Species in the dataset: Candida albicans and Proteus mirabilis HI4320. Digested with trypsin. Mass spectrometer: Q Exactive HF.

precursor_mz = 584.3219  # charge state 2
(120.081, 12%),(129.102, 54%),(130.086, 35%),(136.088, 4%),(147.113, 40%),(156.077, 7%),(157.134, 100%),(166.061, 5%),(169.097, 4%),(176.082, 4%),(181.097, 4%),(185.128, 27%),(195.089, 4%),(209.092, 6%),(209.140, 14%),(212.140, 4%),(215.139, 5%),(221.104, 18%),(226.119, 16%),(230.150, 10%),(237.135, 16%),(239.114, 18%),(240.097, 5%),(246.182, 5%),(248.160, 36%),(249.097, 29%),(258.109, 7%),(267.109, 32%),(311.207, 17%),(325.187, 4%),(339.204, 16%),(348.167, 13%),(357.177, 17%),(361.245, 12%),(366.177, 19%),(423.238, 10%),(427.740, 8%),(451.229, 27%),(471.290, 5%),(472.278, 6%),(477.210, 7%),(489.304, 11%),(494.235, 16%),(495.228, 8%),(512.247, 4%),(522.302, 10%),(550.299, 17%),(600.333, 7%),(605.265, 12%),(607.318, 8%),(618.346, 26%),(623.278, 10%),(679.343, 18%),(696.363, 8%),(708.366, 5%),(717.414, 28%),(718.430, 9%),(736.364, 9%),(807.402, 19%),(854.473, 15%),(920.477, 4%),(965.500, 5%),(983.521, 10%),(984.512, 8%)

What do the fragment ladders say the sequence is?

For the precursor at m/z 584.3219 in charge state 2+, the neutral mass is 1166.629 Da.

Here is the y series, read from the C-terminus and starting from water plus a proton (19.018):
y1 147.113: +128.095 = K
y2 248.160: +101.047 = T
y3 361.245: +113.085 = L/I
y4 489.304: +128.059 = Q
y5 618.346: +129.042 = E
y6 717.414: +99.068 = V
y7 854.473: +137.059 = H
y8 983.521: +129.048 = E
Final y -> MH+: 184.12 = possibly A + L/I (order not shown)

Here is the b series, read from the N-terminus and starting from a proton (1.007):
b2 185.128: +184.121 = possibly A + L/I (order not shown)
b4 451.229: +266.101 = possibly E + H (order not shown)
b5 550.299: +99.070 = V
b6 679.343: +129.044 = E
b7 807.402: +128.059 = Q
b8 920.477: +113.075 = L/I
The whole peptide (MH+ - H2O) lies 229.15 above the last b ion, matching possibly K + T (order not shown)

These steps get as far as (184.121 Da)EHVEQLTK, leaving the gaps open. Leu and Ile weigh the same, so both are written L.

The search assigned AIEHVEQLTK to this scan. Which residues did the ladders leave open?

Gap 184.121 -> AI (184.121)
Whole peptide: calculated 1166.630 Da, measured 1166.629.

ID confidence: confident, 99%
Marked peaks: 129.102 is y(1)-H2O | 130.086 is y(1)-NH3 | 147.113 is y(1) | 157.134 is a(2) | 185.128 is b(2) | 209.140 is int. HV-CO | 215.139 is int. LT | 230.150 is y(2)-H2O | 237.135 is int. HV | 239.114 is int. EH-CO | 240.097 is int. EQ-H2O | 248.160 is y(2) | 249.097 is int. EH-H2O | 258.109 is int. EQ | 267.109 is int. EH | 348.167 is int. EHV-H2O | 357.177 is int. VEQ | 361.245 is y(3) | 366.177 is int. EHV | 423.238 is a(4) | 427.740 is y(7)²⁺ | 451.229 is b(4) | 471.290 is y(4)-H2O | 472.278 is y(4)-NH3 | 489.304 is y(4) | 494.235 is int. HVEQ | 522.302 is a(5) | 550.299 is b(5) | 600.333 is y(5)-H2O | 618.346 is y(5) | 679.343 is b(6) | 717.414 is y(6) | 807.402 is b(7) | 854.473 is y(7) | 920.477 is b(8) | 965.500 is y(8)-H2O | 983.521 is y(8)